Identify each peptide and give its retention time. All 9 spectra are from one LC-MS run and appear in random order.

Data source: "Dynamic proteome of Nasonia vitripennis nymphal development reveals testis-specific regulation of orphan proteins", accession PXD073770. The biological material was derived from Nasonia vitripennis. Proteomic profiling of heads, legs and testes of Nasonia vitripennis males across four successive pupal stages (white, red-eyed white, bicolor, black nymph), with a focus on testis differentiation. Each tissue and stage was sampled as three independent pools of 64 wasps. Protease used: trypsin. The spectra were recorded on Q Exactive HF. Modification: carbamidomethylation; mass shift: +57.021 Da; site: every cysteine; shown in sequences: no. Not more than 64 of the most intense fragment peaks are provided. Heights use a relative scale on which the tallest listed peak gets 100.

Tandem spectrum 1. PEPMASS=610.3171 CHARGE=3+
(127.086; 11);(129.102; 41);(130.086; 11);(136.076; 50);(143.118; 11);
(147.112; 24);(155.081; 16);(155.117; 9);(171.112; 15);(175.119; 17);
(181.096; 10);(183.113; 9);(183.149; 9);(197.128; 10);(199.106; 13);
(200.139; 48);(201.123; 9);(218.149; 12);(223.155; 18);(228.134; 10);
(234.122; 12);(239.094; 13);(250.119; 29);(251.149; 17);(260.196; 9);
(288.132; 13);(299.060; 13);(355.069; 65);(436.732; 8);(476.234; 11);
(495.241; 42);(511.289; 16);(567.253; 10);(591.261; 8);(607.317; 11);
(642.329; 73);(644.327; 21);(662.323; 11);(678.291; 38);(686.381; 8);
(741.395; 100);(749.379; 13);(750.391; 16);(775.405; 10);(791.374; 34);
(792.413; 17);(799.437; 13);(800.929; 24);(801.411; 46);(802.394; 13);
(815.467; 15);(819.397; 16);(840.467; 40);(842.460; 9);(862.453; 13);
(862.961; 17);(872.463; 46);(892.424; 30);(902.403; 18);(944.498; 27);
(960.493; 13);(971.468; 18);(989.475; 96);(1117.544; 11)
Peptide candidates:
  KGEPVMVVPTISDEEAK - 99%
Labelled peaks: 129.10 is y1-H2O | 130.09 is y1-NH3 | 147.11 is y1 | 171.11 is int(PT-CO) | 181.10 is int(PT-H2O) | 197.13 is int(PV) | 199.11 is int(PT) | 200.14 is y2-H2O | 201.12 is y2-NH3 | 218.15 is y2 | 476.23 is y4 | 495.24 is y9 2+ | 511.29 is b5 | 591.26 is y5 | 642.33 is b6 | 678.29 is y6 | 741.40 is b7 | 749.38 is y14-NH3 2+ | 791.37 is y7 | 840.47 is b8 | 892.42 is y8 | 971.47 is y9-H2O | 989.48 is y9
Recorded at 52.1 min

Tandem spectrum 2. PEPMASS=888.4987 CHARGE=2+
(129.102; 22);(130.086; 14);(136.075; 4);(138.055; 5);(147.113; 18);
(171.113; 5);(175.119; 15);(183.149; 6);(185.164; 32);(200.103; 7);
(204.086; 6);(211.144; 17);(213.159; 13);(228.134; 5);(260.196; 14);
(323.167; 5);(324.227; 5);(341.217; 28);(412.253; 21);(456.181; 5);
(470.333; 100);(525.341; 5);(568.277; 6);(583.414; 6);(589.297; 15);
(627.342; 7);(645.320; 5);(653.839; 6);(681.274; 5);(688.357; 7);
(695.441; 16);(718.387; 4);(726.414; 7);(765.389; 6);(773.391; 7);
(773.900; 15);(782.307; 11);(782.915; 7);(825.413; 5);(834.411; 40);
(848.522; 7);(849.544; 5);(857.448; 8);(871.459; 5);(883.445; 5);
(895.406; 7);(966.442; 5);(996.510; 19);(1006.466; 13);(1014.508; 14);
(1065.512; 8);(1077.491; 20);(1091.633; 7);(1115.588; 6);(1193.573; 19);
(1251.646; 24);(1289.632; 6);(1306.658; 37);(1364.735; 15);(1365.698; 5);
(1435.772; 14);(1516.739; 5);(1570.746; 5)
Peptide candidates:
  LVQALCNEHQIPLIK - 99%
Labelled peaks: 129.10 is y1-H2O | 130.09 is y1-NH3 | 147.11 is y1 | 183.15 is int(IP-CO) | 185.16 is a2 | 200.10 is int(QA) | 211.14 is int(IP) | 213.16 is b2 | 228.13 is int(VQ) | 260.20 is y2 | 324.23 is int(IPL) | 341.22 is b3 | 412.25 is b4 | 470.33 is y4 | 525.34 is b5 | 583.41 is y5 | 645.32 is b11-NH3 2+ | 653.84 is b11 2+ | 718.39 is y12 2+ | 773.90 is y13-NH3 2+ | 1065.51 is b9 | 1193.57 is b10 | 1251.65 is y10 | 1289.63 is b11-NH3 | 1306.66 is b11 | 1364.74 is y11 | 1435.77 is y12
Another precursor seems to contribute: LRDIEVMCQECDNSESPPIIQK, 3+, precursor 887.75. Ions: 627.34 is b5 | 695.44 is y6 | 726.41 is b6 | 857.45 is b7
Recorded at 56.1 min

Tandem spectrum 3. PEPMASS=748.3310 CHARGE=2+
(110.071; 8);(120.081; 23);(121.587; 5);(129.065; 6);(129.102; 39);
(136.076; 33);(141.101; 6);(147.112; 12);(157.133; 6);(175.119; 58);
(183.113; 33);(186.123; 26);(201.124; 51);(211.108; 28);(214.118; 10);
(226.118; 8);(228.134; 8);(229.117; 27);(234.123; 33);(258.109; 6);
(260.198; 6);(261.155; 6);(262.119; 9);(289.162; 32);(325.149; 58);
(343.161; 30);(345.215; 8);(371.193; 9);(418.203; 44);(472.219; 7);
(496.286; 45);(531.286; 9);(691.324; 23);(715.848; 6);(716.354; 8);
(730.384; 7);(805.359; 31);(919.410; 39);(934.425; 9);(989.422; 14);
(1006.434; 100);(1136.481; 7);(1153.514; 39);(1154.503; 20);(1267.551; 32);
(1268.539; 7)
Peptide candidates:
  EVNFSNNCIENR - 99%
Labelled peaks: 120.08 is imm F | 175.12 is y1 | 186.12 is int(VN-CO) | 201.12 is a2 | 211.11 is b2-H2O | 214.12 is int(VN) | 229.12 is b2 | 234.12 is int(NF-CO) | 262.12 is int(NF) | 289.16 is y2 | 325.15 is b3-H2O | 343.16 is b3 | 418.20 is y3 | 472.22 is b4-H2O | 531.29 is y4 | 691.32 is y5 | 805.36 is b7 | 919.41 is y7 | 989.42 is y8-NH3 | 1006.43 is y8 | 1136.48 is y9-NH3 | 1153.51 is y9 | 1267.55 is y10
Recorded at 39.2 min

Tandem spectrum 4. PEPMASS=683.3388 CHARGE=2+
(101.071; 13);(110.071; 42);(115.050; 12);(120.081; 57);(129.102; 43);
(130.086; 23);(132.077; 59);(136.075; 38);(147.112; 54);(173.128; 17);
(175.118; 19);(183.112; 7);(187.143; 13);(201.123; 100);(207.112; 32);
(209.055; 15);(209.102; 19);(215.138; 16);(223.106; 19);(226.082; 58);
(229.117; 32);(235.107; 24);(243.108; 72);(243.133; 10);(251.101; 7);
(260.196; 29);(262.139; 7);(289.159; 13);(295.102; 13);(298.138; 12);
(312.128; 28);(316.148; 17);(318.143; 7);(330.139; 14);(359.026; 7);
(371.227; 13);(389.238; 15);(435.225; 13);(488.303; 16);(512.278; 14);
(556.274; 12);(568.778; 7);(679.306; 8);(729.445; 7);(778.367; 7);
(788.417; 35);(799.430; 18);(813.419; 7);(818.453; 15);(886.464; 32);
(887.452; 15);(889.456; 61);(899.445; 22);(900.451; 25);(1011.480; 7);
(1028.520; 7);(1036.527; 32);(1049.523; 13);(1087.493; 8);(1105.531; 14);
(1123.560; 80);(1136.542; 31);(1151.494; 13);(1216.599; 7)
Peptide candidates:
  NQSFTGNEVEIK - 99%
Labelled peaks: 101.07 is imm Q | 120.08 is imm F | 129.10 is y1-H2O | 130.09 is y1-NH3 | 147.11 is y1 | 201.12 is int(EV-CO) | 207.11 is int(SF-CO) | 215.14 is int(EI-CO) | 226.08 is b2-NH3 | 229.12 is int(EV) | 235.11 is int(SF) | 243.11 is b2 | 243.13 is int(EI) | 260.20 is y2 | 312.13 is b3-H2O | 330.14 is b3 | 371.23 is y3-H2O | 389.24 is y3 | 488.30 is y4 | 788.42 is y7 | 889.46 is y8 | 1036.53 is y9 | 1123.56 is y10
Recorded at 40.0 min

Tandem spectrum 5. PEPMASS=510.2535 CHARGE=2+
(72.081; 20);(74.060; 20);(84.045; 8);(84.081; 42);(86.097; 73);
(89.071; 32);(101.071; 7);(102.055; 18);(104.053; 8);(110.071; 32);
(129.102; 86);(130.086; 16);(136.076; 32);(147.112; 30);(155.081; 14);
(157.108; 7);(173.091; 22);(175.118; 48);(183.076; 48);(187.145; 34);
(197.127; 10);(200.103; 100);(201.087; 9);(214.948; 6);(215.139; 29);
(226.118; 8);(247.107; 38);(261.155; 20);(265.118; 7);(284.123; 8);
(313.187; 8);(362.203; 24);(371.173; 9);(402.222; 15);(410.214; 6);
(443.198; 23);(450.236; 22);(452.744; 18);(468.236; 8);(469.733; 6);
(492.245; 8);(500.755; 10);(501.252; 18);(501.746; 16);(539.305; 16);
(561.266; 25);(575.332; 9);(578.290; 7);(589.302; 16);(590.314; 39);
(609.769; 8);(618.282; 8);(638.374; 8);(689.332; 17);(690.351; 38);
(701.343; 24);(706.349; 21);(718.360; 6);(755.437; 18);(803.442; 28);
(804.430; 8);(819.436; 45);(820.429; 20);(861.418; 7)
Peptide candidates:
  EATQDLTNK - 99%
Labelled peaks: 74.06 is imm T | 84.05 is imm E-H2O | 84.08 is imm K-NH3 | 86.10 is imm L/I | 101.07 is imm Q | 102.06 is a1 | 129.10 is y1-H2O | 130.09 is y1-NH3 | 147.11 is y1 | 173.09 is a2 | 183.08 is b2-H2O | 201.09 is b2 | 261.16 is y2 | 284.12 is b3-H2O | 362.20 is y3 | 410.21 is y7 2+ | 501.25 is precursor-H2O 2+ | 590.31 is y5 | 701.34 is y6-NH3
Recorded at 14.5 min

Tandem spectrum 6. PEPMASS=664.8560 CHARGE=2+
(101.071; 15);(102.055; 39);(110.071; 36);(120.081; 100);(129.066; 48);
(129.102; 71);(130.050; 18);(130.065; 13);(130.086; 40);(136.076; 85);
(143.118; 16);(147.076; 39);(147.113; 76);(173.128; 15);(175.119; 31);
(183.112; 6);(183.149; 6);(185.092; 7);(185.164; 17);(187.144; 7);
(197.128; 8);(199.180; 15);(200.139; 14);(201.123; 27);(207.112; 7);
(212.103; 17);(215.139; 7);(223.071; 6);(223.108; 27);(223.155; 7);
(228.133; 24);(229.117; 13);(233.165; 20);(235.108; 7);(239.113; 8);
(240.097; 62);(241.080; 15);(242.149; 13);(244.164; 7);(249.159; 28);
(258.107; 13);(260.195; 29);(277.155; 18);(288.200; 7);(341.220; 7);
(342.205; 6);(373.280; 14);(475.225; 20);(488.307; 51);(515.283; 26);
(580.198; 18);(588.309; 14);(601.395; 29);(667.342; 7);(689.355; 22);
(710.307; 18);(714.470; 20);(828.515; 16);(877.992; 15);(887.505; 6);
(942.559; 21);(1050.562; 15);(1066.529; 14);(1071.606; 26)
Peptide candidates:
  EQENNLIDLIK - 99%
Labelled peaks: 101.07 is imm Q | 102.06 is a1 | 129.10 is y1-H2O | 130.09 is y1-NH3 | 147.11 is y1 | 240.10 is b2-H2O | 241.08 is b2-NH3 | 258.11 is b2 | 260.20 is y2 | 341.22 is int(NLI) | 373.28 is y3 | 488.31 is y4 | 601.40 is y5 | 710.31 is b6-H2O | 714.47 is y6 | 828.52 is y7 | 942.56 is y8 | 1071.61 is y9
Recorded at 74.1 min

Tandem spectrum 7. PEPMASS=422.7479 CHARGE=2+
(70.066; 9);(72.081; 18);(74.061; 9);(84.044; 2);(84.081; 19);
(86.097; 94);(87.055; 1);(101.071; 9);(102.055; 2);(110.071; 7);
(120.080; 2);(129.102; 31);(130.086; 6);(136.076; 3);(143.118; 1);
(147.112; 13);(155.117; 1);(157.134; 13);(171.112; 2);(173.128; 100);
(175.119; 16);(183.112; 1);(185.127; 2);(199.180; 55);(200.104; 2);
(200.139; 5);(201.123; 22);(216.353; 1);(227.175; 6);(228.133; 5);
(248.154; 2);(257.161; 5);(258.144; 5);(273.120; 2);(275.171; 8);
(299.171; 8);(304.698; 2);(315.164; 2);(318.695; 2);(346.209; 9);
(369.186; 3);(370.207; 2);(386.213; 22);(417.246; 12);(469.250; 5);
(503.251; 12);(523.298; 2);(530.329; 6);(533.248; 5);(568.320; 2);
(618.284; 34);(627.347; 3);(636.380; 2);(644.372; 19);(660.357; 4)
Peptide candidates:
  TVNLAAQK - 99%
Labelled peaks: 72.08 is imm V | 74.06 is a1 | 84.04 is imm Q-NH3 | 84.08 is imm K-NH3 | 86.10 is imm L/I | 87.06 is imm N | 101.07 is imm Q | 129.10 is y1-H2O | 130.09 is y1-NH3 | 147.11 is y1 | 157.13 is int(LA-CO) | 173.13 is a2 | 183.11 is b2-H2O | 185.13 is int(LA) | 200.10 is int(AQ) | 200.14 is int(NL-CO) | 201.12 is b2 | 228.13 is int(NL) | 257.16 is y2-H2O | 258.14 is y2-NH3 | 275.17 is y2 | 299.17 is int(NLA) | 315.16 is b3 | 346.21 is y3 | 370.21 is int(NLAA) | 417.25 is y4 | 530.33 is y5 | 627.35 is y6-NH3 | 644.37 is y6
Recorded at 18.4 min

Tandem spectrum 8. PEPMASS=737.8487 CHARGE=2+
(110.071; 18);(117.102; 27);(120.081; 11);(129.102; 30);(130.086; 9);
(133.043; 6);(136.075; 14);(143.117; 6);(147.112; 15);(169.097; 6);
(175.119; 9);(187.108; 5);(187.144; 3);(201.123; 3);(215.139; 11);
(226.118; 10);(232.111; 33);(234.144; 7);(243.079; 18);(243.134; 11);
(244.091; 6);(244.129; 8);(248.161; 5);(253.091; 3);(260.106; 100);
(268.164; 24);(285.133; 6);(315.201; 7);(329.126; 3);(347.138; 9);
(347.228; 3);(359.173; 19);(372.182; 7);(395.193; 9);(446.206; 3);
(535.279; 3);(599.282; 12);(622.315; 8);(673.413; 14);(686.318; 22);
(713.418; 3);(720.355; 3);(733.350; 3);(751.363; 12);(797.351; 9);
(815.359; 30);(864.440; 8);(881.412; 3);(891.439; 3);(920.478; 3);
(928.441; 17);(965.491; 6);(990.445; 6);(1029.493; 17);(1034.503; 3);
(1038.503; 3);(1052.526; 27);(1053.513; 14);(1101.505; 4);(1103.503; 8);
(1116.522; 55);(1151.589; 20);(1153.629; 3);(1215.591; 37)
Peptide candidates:
  VCVSTIESGFM[+15.9949]TK - 99%
Labelled peaks: 120.08 is imm F | 129.10 is y1-H2O | 130.09 is y1-NH3 | 133.04 is imm C(cam) | 147.11 is y1 | 169.10 is int(VS-H2O) | 187.11 is int(VS) | 187.14 is int(TI-CO) | 215.14 is int(TI) | 232.11 is a2 | 243.13 is int(IE) | 248.16 is y2 | 260.11 is b2 | 329.13 is int(CVS-H2O) | 347.14 is int(CVS) | 359.17 is b3 | 395.19 is y3 | 446.21 is b4 | 599.28 is y5 | 622.32 is y6-CH4SO | 686.32 is y6 | 751.36 is y7-CH4SO | 797.35 is y7-H2O | 815.36 is y7 | 864.44 is y8-CH4SO | 928.44 is y8 | 965.49 is y9-CH4SO | 1029.49 is y9 | 1052.53 is y10-CH4SO | 1116.52 is y10 | 1151.59 is y11-CH4SO | 1215.59 is y11
Recorded at 54.6 min

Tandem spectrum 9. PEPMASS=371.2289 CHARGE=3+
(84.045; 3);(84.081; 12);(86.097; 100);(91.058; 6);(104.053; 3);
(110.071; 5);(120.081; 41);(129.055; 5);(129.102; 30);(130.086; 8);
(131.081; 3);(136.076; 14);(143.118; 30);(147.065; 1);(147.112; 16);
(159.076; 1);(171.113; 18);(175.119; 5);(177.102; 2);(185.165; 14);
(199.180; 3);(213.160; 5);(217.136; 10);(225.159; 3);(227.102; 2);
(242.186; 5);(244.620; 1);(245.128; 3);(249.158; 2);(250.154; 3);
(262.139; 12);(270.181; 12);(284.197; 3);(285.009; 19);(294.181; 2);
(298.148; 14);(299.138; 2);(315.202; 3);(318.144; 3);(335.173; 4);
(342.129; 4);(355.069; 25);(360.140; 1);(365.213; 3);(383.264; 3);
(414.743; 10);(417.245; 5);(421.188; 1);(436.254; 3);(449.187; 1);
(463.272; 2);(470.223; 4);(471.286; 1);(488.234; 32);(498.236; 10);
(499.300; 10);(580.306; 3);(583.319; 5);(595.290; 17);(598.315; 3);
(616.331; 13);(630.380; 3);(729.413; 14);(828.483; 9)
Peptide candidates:
  LGIVLKPEDK - 99%
Labelled peaks: 84.05 is imm E-H2O | 84.08 is imm K-NH3 | 86.10 is imm L/I | 129.10 is y1-H2O | 130.09 is y1-NH3 | 143.12 is a2 | 147.11 is y1 | 171.11 is b2 | 185.17 is int(IV-CO) | 213.16 is int(IV) | 227.10 is int(PE) | 242.19 is int(LK) | 244.62 is y4 2+ | 262.14 is y2 | 270.18 is int(GIV) | 284.20 is b3 | 342.13 is int(PED) | 365.21 is y6 2+ | 383.26 is b4 | 414.74 is y7 2+ | 470.22 is y4-H2O | 471.29 is y8 2+ | 488.23 is y4 | 598.32 is y5-H2O | 616.33 is y5 | 729.41 is y6 | 828.48 is y7
Recorded at 38.2 min